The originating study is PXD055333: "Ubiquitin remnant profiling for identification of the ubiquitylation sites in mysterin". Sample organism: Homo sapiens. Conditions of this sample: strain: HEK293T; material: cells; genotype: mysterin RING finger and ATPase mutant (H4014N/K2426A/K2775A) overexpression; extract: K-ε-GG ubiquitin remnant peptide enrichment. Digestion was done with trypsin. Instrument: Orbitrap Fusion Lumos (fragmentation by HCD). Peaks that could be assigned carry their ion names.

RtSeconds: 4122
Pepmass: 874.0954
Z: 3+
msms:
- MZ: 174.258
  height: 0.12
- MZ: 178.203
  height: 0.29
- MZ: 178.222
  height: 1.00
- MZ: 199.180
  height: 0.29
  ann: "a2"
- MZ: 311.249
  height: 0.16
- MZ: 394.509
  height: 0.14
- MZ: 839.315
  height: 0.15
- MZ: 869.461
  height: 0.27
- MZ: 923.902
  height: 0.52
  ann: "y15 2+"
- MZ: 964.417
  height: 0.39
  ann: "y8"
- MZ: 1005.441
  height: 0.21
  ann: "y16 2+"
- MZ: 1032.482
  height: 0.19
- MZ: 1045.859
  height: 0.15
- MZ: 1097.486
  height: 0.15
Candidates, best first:
#1 LITGIIYPQNK[+114.0429]DGEPEYNPC[+57.0215]GK [60%]
#2 something unlisted [40%]